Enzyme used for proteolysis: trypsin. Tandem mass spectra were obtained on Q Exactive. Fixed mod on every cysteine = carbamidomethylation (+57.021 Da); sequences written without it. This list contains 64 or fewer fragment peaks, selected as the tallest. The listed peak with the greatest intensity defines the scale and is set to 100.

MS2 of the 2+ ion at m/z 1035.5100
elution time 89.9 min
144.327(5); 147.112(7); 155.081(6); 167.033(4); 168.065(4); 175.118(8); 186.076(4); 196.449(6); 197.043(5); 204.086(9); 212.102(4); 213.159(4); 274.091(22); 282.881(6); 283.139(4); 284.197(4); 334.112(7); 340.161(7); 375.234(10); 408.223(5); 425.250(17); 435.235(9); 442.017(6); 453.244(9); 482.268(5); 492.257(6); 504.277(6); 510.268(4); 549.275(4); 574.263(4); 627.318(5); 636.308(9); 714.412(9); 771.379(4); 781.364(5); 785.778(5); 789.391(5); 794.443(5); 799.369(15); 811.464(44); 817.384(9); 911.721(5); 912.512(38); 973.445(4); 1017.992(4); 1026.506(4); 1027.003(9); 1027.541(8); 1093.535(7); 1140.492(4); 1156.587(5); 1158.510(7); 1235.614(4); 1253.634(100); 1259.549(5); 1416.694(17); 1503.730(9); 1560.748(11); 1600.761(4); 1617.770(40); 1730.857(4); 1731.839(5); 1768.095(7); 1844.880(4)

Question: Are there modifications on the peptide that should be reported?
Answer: No reportable modification.

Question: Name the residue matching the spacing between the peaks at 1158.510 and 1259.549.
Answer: The residue matching the gap of 101.039 is threonine (T), residue mass 101.048.

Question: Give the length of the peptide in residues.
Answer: It has 21 residues.

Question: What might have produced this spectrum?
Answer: GPAGGLGGSYPEDTPPIETVR
Probability: 0.99

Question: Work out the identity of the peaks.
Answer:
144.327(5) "none"; 147.112(7) "none"; 155.081(6) "b2"; 167.033(4) "none"; 168.065(4) "none"; 175.118(8) "y1"; 186.076(4) "none"; 196.449(6) "none"; 197.043(5) "none"; 204.086(9) "none"; 212.102(4) "none"; 213.159(4) "none"; 274.091(22) "none"; 282.881(6) "none"; 283.139(4) "b4"; 284.197(4) "none"; 334.112(7) "none"; 340.161(7) "b5"; 375.234(10) "y3"; 408.223(5) "none"; 425.250(17) "a6"; 435.235(9) "b6-H2O"; 442.017(6) "none"; 453.244(9) "b6"; 482.268(5) "a7"; 492.257(6) "b7-H2O"; 504.277(6) "y4"; 510.268(4) "b7"; 549.275(4) "b8-H2O"; 574.263(4) "none"; 627.318(5) "y11 2+"; 636.308(9) "b9-H2O"; 714.412(9) "y6"; 771.379(4) "none"; 781.364(5) "none"; 785.778(5) "none"; 789.391(5) "a10"; 794.443(5) "y7-NH3"; 799.369(15) "b10-H2O"; 811.464(44) "y7"; 817.384(9) "b10"; 911.721(5) "none"; 912.512(38) "y8"; 973.445(4) "none"; 1017.992(4) "none"; 1026.506(4) "p-H2O 2+"; 1027.003(9) "p-NH3 2+"; 1027.541(8) "y9"; 1093.535(7) "none"; 1140.492(4) "b13-H2O"; 1156.587(5) "y10"; 1158.510(7) "b13"; 1235.614(4) "y11-H2O"; 1253.634(100) "y11"; 1259.549(5) "b14"; 1416.694(17) "y12"; 1503.730(9) "y13"; 1560.748(11) "y14"; 1600.761(4) "none"; 1617.770(40) "y15"; 1730.857(4) "y16"; 1731.839(5) "none"; 1768.095(7) "none"; 1844.880(4) "none"

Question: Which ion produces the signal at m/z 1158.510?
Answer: It is b13 at m/z 1158.510: the first 13 residues (GPAGGLGGSYPED), charge 1+.